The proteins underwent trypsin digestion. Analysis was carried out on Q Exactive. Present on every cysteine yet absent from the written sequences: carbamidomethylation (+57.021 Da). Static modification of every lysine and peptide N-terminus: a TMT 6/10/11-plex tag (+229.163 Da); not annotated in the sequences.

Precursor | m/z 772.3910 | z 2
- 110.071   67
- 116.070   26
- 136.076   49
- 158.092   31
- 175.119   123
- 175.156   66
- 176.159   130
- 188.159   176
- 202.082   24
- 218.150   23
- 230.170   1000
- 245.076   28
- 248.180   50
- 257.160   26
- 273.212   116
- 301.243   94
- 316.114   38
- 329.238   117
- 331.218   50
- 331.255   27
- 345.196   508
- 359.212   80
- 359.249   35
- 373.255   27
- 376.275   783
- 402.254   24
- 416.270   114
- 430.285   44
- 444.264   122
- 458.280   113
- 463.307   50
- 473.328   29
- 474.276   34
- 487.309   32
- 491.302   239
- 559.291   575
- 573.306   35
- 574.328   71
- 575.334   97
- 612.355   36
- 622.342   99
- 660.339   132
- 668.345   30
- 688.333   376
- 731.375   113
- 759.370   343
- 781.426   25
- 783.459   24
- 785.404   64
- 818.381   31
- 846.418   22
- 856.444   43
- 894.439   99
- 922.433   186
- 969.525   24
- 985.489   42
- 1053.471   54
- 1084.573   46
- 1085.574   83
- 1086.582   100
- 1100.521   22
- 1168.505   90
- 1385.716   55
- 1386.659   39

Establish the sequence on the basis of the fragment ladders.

For the precursor at m/z 772.3910 in charge state 2+, the neutral mass is 1542.767 Da.

Take water plus a proton (19.018) as the start and read the y series from the C-terminus:
y1 376.275: +357.257 = K(+229.16)
y2 491.302: +115.027 = a mass that would fit D
y3 622.342: +131.040 = M
y4 785.404: +163.062 = Y
y5 856.444: +71.040 = A
y6 985.489: +129.045 = E
Interval from the last y ion to the full peptide (MH+): 558.29 = an unassigned stretch

Beginning at a proton (1.007), read the b ions from the N-terminus:
b1 345.196: +344.189 = D with the terminal +229.16
b2 444.264: +99.068 = V
b3 559.291: +115.027 = D
b4 688.333: +129.042 = E
b5 759.370: +71.037 = A
b6 922.433: +163.063 = Y
b7 1053.471: +131.038 = M
b8 1168.505: +115.034 = a mass that would fit D
From the final b ion to the whole peptide (MH+ minus water): 357.26 = K(+229.16)

The steps fix DVDEAYM[gap 115.034]K, where a mass stands for residues that they leave open.

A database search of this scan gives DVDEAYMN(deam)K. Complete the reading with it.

115.034: N(deam), 115.027 by calculation
Peptide mass: 1542.764 Da (calculated).

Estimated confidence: 99%
Interpreted peaks:
* 230.170 = whole tag
* 376.275 = y1
* 559.291 = b3
* 345.196 = b1
* 688.333 = b4
* 759.370 = b5
* 491.302 = y2
* 922.433 = b6
* 660.339 = a4
* 444.264 = b2
* 416.270 = a2
* 731.375 = a5
* 894.439 = a6
* 622.342 = y3
* 1168.505 = b8
* 785.404 = y4
* 1053.471 = b7
* 136.076 = Imm-Y
* 856.444 = y5
* 985.489 = y6
* 316.114 = int. DEA
* 359.249 = y1-17
* 474.276 = y2-17
* 245.076 = int. DE